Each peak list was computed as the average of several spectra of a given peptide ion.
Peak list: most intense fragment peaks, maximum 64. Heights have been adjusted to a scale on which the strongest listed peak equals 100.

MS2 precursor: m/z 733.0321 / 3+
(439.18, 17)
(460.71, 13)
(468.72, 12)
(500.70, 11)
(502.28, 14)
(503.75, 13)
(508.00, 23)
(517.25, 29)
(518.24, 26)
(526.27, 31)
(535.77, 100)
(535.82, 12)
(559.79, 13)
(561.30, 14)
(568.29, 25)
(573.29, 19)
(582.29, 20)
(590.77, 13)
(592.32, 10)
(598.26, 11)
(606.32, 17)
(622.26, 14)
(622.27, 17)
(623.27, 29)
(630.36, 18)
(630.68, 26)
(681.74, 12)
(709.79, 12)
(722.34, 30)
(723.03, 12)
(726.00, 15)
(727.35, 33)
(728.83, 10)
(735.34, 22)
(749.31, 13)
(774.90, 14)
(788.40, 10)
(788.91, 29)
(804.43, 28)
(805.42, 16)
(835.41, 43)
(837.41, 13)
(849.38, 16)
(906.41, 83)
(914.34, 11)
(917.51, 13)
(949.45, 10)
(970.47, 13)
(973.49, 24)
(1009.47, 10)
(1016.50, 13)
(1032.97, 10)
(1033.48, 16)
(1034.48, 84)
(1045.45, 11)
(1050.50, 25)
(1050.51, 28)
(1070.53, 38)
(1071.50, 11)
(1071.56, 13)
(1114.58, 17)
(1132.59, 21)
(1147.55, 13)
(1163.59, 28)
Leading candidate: LLGHN(+0.98)GEINTIQGNLNWM(+15.99)R (85%); or LLGHN(+0.98)GEINTIQGNLNW(+15.99)MR (15%)
The fragments leave the site open.
Elemental formula: C94H149N29O30S; Theoretical neutral mass: 2196.0746 Da; Share of listed intensity explained: 38%; Bonds covered: 9 of 18; From protein: Ferredoxin-dependent glutamate synthase, chloroplastic (GLSF, P23225); Residues: 325-343; Protein's organism: Zea mays; Order not shown by the fragments: L1-E7, N16-R19
Annotated peaks (first sequence):
  622.27 y4
  735.34 y5
  849.38 y6
  906.41 y7
  1034.48 y8
  1147.55 y9
  722.34 b7
  835.41 b8
  949.45 b9
  1050.51 b10
  1163.59 b11
  582.29 b11^2
  788.40 b15^2
  970.47 y8-64
  1033.48 b10-17
  517.25 b10-17^2
  573.29 b11-18^2
  727.35 p-17^3

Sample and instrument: The sample was taken from Zea mays. The fragments were produced by CID.